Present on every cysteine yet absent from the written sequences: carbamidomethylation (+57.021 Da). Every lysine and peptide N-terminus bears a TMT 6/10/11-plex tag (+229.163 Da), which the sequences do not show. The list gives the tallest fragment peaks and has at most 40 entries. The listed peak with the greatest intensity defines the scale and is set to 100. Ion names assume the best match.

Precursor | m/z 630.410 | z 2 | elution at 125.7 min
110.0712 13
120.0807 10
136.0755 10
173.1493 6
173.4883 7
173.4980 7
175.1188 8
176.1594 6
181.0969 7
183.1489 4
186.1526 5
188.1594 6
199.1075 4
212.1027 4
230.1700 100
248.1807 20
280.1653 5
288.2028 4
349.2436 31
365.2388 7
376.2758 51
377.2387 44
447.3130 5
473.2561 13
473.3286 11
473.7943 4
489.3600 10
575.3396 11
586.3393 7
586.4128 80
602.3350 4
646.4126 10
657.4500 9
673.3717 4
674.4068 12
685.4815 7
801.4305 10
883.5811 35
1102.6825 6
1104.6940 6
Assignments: y1 +K = 376.2758, y2 +I = 489.3600, y3 +P = 586.4128, y4 +V = 685.4815, y6 +PT = 883.5811, b1 +F = 377.2387, b3 +PT = 575.3396, b4 +V = 674.4068, a1 = 349.2436, a4 = 646.4126, int. PT-H2O = 181.0969, int. PT = 199.1075, imm(F) = 120.0807, cleaved tag = 230.1700
First choice: FPTVPIK (firm, 98%)
Theoretical neutral mass: 1258.8055 Da | Backbone bonds with an ion: 5 of 6 | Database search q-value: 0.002 | Observed mass: 1258.805 Da | Order not shown by the fragments: P2-T3

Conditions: This sample is of Sus scrofa domesticus origin. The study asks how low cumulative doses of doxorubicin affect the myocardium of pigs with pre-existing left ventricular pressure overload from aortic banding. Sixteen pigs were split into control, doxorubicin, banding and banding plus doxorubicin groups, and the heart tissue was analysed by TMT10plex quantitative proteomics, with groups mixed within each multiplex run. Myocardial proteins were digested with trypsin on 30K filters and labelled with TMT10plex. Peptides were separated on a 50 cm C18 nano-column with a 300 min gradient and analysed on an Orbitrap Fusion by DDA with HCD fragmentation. The sample: strain: Large White; material: myocardial tissue. Proteins were proteolysed with trypsin. Acquisition details: instrument Orbitrap Fusion, fragmentation HCD.